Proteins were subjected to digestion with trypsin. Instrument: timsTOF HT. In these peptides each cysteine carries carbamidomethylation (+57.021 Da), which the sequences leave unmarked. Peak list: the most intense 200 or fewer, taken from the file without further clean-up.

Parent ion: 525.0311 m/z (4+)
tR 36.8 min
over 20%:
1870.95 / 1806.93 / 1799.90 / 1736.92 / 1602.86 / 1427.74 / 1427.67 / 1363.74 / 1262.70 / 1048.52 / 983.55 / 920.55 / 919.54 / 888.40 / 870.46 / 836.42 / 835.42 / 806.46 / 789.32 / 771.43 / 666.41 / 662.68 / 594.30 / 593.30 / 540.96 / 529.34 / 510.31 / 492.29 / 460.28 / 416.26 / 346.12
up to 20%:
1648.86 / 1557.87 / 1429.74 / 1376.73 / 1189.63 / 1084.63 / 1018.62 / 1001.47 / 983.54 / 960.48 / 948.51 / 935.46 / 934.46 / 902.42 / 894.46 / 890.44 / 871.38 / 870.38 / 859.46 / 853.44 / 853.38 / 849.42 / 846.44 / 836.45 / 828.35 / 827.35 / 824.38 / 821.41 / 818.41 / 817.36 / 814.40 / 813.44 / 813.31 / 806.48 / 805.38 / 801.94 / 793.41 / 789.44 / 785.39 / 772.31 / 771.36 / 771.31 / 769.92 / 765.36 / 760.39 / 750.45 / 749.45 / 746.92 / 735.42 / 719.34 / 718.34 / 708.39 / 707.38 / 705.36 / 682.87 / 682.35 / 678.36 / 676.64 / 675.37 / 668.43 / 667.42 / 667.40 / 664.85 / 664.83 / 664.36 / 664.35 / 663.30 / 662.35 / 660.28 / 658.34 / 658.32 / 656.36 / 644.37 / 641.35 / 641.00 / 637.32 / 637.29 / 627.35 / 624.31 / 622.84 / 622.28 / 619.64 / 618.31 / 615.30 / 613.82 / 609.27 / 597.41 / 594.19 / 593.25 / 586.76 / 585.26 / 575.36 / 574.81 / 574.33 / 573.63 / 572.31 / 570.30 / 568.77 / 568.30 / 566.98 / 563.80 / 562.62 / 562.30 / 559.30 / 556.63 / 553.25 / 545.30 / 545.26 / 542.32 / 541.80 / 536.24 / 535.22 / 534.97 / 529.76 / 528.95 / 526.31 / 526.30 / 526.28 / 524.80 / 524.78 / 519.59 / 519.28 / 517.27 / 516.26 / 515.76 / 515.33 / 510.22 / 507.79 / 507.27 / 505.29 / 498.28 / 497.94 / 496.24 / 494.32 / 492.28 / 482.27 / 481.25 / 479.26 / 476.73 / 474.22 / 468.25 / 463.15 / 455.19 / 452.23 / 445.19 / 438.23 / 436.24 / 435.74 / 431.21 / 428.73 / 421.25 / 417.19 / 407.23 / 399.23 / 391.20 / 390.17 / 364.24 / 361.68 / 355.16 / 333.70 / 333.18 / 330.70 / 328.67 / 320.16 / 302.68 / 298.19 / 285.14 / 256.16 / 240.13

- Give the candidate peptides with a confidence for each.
  IIADEKTDEVLGM(ox)HIIGAR
Assignment confidence: very strong

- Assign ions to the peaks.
  416.26 is y(4), 529.34 is y(5) +I, 666.41 is y(6) +H, 333.70 is y(6) 2+, 813.44 is y(7) +M(ox), 870.46 is y(8) +G, 435.74 is y(8) 2+, 983.54 is y(9) +L, 492.28 is y(9) 2+, 541.80 is y(10) 2+ +V, 1427.74 is y(13) +TDE, 519.28 is y(14) 3+ +K, 562.30 is y(15) 3+ +E, 1799.90 is y(16) +D, 1870.95 is y(17) +A, 624.31 is y(17) 3+, 771.43 is b(7), 399.23 is y(4)-NH3, 806.46 is y(8)-CH4SO, 853.44 is y(8)-NH3, 460.28 is y(9)-CH4SO 2+, 1018.62 is y(10)-CH4SO, 1363.74 is y(13)-CH4SO, 705.36 is y(13)-H2O 2+, 769.92 is y(14)-NH3 2+, 1806.93 is y(17)-CH4SO, 346.12 is internal TDE, 364.24 is internal HII, 421.25 is internal HIIG, 667.42 is y(6) iso1

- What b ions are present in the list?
  b7.

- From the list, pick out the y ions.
  y4, y5, y6, y7, y8, y9, y10, y13, y14, y15, y16 and y17.